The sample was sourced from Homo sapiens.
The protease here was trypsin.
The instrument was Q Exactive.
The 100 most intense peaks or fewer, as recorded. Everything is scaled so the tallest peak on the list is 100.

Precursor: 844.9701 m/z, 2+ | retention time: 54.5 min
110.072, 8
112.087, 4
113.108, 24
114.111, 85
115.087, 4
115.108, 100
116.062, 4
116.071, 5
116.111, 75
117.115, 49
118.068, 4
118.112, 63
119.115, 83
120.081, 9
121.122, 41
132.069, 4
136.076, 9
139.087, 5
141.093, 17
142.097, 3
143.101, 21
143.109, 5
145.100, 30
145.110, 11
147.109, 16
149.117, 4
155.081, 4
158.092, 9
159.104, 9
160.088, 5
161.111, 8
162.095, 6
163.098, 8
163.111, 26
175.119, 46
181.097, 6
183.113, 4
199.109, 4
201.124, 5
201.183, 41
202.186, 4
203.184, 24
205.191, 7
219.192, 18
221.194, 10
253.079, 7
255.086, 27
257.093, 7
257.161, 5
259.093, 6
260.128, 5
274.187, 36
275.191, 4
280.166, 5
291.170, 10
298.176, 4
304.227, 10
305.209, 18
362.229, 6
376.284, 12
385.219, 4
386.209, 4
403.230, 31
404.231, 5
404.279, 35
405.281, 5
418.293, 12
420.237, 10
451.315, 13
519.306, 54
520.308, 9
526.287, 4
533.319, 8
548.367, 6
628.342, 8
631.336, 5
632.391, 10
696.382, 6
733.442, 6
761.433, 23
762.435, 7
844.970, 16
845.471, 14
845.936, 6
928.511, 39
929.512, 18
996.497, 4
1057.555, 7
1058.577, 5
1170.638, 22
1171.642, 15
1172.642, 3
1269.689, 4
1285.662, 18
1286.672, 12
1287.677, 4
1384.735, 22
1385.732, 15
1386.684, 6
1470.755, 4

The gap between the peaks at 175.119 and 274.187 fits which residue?
Observed difference: 99.068. Matching residue: valine (V). Residue mass: 99.068.

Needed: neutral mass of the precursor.
1687.926 Da, obtained as 2 × (m/z − 1.00728).

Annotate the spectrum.
y(1) = 175.12 | y(2) = 274.19 | y(3) = 403.23 | y(5) = 631.34 | y(8) = 928.51 | y(9) = 1057.56 | y(10) = 1170.64 | y(11) = 1285.66 | b(1) = 404.28 | b(2) = 519.31 | b(3) = 632.39 | b(4) = 761.43 | y(1)-NH3 = 158.09 | y(2)-NH3 = 257.16 | y(3)-H2O = 385.22 | y(3)-NH3 = 386.21 | a(1) = 376.28 | a(4) = 733.44 | precursor(2+) = 844.97 | internal PTV-H2O = 280.17 | internal PTV = 298.18 | internal PTVID = 526.29 | imm(R-NH3) = 112.09 | reporter = 113.11 | reporter = 114.11 | reporter = 115.11 | reporter = 116.11 | reporter = 117.12 | reporter = 118.11 | reporter = 119.12 | reporter = 121.12 | y(2) isotope = 275.19 | y(3) isotope = 404.23 | b(1) isotope = 405.28 | b(2) isotope = 520.31 | b(4) isotope = 762.44 | precursor(2+) isotope = 845.47 | y(8) isotope = 929.51 | y(10) isotope = 1171.64 | y(10) 2nd isotope = 1172.64 | y(11) isotope = 1286.67 | y(11) 2nd isotope = 1287.68

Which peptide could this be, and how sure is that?
(+304.21)-VDLEPTVIDEVR
Probability: 99%